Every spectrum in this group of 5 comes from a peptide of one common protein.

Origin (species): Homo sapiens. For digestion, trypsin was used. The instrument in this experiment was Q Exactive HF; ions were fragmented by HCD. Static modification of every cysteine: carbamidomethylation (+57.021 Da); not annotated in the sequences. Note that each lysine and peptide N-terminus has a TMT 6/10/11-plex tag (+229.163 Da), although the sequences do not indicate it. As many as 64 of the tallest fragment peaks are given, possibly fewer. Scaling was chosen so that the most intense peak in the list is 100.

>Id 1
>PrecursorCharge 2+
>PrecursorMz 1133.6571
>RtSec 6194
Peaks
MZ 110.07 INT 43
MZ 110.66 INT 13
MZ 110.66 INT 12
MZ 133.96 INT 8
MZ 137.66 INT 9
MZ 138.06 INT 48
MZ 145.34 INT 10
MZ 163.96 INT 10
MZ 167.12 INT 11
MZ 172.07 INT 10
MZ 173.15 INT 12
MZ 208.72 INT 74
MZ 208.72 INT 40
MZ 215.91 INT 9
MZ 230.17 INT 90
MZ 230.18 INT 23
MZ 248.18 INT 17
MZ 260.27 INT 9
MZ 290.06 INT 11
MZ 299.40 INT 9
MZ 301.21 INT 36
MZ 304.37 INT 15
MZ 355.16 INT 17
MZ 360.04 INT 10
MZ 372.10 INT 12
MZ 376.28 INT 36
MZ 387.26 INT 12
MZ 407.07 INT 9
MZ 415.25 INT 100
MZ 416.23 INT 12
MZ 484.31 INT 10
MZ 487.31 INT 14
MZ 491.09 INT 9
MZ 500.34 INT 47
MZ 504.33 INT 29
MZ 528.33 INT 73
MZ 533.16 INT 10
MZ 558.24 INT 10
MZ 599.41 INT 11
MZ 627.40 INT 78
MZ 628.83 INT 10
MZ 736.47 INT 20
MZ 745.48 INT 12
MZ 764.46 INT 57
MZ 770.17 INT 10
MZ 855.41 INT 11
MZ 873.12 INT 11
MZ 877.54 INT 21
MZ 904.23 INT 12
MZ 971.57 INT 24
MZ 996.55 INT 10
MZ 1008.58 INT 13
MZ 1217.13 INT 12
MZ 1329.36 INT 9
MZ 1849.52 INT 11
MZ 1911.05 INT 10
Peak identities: {"110.07": "immonium H", "230.17": "tag ion", "301.21": "b1", "355.16": "internal-PEQ", "376.28": "y1", "387.26": "a2", "415.25": "b2", "487.31": "y2-NH3", "500.34": "a3", "504.33": "y2", "528.33": "b3", "599.41": "y3-H2O", "627.40": "b4", "736.47": "a5", "745.48": "y4", "764.46": "b5", "877.54": "b6", "971.57": "y6", "1008.58": "b7"}
Peptide matches: {"ANIVHLMLSSPEQIQK": 0.99}

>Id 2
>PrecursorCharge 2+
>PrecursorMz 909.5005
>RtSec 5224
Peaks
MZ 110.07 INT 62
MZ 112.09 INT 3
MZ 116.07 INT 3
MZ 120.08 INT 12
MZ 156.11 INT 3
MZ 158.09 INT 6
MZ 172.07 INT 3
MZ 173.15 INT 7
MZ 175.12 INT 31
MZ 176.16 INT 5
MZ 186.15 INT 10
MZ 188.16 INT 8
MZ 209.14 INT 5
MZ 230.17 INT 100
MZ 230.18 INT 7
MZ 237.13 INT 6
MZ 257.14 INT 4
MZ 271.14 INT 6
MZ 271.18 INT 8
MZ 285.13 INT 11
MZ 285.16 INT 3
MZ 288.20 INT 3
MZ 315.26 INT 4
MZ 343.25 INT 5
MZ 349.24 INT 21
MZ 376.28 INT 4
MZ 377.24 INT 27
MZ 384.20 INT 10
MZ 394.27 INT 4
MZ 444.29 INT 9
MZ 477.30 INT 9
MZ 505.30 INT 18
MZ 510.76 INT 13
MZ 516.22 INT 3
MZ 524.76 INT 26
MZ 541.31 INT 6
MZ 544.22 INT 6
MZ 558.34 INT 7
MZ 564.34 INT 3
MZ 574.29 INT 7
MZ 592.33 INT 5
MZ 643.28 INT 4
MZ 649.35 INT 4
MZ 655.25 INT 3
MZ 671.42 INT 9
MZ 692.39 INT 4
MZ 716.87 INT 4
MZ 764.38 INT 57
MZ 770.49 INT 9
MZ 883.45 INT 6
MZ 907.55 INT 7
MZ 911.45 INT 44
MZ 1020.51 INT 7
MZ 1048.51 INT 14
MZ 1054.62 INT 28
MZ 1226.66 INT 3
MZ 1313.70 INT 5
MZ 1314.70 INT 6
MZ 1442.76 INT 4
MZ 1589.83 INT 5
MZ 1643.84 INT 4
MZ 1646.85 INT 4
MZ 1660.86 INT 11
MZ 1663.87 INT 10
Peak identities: {"110.07": "immonium H", "112.09": "immonium R-NH3", "120.08": "immonium F", "158.09": "y1-NH3", "172.07": "internal-NG", "175.12": "y1", "209.14": "internal-HV-CO", "230.17": "tag ion", "237.13": "internal-HV", "257.14": "internal-FH-CO", "271.14": "internal-NGV", "271.18": "y2-NH3", "285.13": "internal-FH", "285.16": "internal-ING", "288.20": "y2", "349.24": "a1", "377.24": "b1", "384.20": "internal-FHV", "444.29": "y4", "477.30": "a2", "505.30": "b2", "524.76": "b7²⁺", "541.31": "y5-NH3", "558.34": "y5", "564.34": "a3", "574.29": "b8²⁺", "592.33": "b3", "649.35": "b4", "671.42": "y6", "764.38": "b5", "770.49": "y7", "883.45": "a6", "907.55": "y8", "911.45": "b6", "1020.51": "a7", "1048.51": "b7", "1054.62": "y9", "1226.66": "y11", "1313.70": "y12", "1314.70": "y12 iso1"}
Peptide matches: {"FQSGDFHVINGVLR": 0.99}

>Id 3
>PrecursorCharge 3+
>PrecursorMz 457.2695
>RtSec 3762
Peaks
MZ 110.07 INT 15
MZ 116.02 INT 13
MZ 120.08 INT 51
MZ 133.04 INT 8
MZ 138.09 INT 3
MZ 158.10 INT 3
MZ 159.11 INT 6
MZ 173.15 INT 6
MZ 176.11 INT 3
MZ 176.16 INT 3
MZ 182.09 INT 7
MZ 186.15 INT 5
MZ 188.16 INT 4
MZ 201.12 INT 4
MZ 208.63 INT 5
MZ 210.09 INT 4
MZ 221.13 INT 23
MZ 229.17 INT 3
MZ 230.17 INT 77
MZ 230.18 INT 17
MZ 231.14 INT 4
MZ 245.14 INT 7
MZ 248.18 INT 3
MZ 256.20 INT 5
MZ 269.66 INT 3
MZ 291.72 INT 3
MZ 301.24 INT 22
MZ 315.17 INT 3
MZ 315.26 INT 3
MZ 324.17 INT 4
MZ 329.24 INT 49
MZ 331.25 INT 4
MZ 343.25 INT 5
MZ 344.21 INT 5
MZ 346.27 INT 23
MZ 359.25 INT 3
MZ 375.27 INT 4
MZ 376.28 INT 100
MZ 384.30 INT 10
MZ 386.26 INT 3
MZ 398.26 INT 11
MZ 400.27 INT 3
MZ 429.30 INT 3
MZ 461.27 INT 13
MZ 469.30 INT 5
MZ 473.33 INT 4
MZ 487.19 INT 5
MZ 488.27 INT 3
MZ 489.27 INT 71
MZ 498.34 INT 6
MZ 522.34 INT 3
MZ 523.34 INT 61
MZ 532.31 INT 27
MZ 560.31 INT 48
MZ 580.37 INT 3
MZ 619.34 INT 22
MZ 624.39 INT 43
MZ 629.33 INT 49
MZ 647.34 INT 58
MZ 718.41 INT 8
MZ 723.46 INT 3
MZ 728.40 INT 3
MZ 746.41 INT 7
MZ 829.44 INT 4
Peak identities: {"120.08": "immonium F", "133.04": "immonium C(cam)", "201.12": "internal-VT", "230.17": "tag ion", "301.24": "a1", "329.24": "b1", "359.25": "y1-NH3", "376.28": "y1", "461.27": "a2", "489.27": "b2", "523.34": "y2", "532.31": "a3", "560.31": "b3", "619.34": "a4", "624.39": "y3", "629.33": "b4-H2O", "647.34": "b4", "718.41": "a5", "723.46": "y4", "728.40": "b5-H2O", "746.41": "b5", "829.44": "b6-H2O"}
Peptide matches: {"VCASVTFK": 0.99}

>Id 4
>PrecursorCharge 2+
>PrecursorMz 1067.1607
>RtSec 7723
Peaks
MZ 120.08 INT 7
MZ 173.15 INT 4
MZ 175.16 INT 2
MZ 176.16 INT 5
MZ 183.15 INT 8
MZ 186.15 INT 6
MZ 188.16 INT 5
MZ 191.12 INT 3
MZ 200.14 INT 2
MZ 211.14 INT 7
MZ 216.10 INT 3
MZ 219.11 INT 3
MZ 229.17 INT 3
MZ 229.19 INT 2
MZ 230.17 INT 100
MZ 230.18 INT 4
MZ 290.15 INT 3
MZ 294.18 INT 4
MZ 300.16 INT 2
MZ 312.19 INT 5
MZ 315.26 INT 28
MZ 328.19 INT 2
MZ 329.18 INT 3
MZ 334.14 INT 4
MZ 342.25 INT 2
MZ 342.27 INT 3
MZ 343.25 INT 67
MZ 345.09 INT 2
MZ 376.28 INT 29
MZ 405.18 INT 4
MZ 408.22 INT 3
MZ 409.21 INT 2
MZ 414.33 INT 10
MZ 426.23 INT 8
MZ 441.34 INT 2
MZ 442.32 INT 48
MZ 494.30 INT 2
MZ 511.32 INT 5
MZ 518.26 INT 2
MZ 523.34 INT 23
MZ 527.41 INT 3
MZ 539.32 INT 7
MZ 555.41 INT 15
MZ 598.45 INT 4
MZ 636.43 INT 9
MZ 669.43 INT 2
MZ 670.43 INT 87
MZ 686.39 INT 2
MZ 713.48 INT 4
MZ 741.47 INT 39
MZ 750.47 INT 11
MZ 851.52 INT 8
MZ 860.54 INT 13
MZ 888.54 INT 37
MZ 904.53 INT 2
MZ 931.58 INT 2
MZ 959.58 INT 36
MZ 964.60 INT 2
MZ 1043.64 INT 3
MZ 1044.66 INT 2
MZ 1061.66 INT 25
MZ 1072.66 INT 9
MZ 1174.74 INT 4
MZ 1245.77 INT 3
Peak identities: {"120.08": "immonium F", "183.15": "internal-LP-CO", "191.12": "internal-AF-CO", "211.14": "internal-LP", "216.10": "internal-TN", "219.11": "internal-AF", "230.17": "tag ion", "290.15": "internal-AFA", "294.18": "internal-PLT-H2O", "300.16": "internal-LDA", "312.19": "internal-PLT", "315.26": "a1", "328.19": "internal-VLD", "329.18": "internal-LTN", "334.14": "internal-DAF", "343.25": "b1", "376.28": "y1", "405.18": "internal-DAFA", "414.33": "a2", "426.23": "internal-PLTN", "442.32": "b2", "523.34": "y2", "527.41": "a3", "539.32": "internal-PLTNL", "555.41": "b3", "636.43": "y3", "670.43": "b4", "686.39": "internal-PLTNLF", "713.48": "a5", "741.47": "b5", "750.47": "y4", "851.52": "y5", "860.54": "a6", "888.54": "b6", "931.58": "a7", "959.58": "b7", "964.60": "y6", "1043.64": "y7-H2O", "1044.66": "a8", "1061.66": "y7", "1072.66": "b8", "1174.74": "y8", "1245.77": "y9"}
Peptide matches: {"LVLDAFALPLTNLFK": 0.99}

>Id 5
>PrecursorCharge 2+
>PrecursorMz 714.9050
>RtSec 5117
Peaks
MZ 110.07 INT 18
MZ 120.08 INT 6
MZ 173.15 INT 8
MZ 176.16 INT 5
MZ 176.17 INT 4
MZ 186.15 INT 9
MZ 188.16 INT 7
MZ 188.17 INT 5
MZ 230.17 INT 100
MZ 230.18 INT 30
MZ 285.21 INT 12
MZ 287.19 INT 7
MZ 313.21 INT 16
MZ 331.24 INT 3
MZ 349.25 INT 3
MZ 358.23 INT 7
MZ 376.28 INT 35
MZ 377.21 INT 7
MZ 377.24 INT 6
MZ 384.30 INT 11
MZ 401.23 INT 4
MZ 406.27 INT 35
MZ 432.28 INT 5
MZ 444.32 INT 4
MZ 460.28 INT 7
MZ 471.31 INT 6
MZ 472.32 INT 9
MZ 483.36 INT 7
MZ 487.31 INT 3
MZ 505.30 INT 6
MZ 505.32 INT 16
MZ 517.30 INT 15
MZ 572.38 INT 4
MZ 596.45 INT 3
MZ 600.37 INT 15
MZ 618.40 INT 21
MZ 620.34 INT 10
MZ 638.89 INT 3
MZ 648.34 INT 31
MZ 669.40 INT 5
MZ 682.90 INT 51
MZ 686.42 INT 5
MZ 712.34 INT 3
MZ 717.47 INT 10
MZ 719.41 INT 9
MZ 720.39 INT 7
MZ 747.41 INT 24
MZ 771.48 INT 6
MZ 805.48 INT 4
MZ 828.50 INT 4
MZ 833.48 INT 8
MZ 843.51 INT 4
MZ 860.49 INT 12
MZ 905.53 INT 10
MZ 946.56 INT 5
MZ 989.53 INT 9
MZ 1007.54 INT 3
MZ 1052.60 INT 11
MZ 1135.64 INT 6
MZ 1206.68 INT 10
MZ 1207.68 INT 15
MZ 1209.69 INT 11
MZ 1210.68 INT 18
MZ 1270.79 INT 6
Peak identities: {"120.08": "immonium F", "230.17": "tag ion", "376.28": "y1", "377.21": "b1", "460.28": "b2-CH4SO", "487.31": "y2-H2O", "505.32": "y2", "517.30": "b3-CH4SO", "618.40": "y3", "648.34": "b4-CH4SO", "682.90": "prec-CH4SO²⁺", "712.34": "b4", "717.47": "y4", "747.41": "b5-CH4SO", "860.49": "b6-CH4SO", "905.53": "y6", "989.53": "b7-CH4SO", "1052.60": "y7"}
Peptide matches: {"M(+15.99)FGMVLEK": 0.99}

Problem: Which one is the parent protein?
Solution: Exportin-2 (CSE1L, P55060).

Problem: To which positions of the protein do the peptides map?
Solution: VCASVTFK (60-67), ANIVHLMLSSPEQIQK (94-109), FQSGDFHVINGVLR (138-151), LVLDAFALPLTNLFK (175-189), MFGMVLEK (817-824).

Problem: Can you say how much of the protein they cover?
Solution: Covered residues: 61/971 (6%).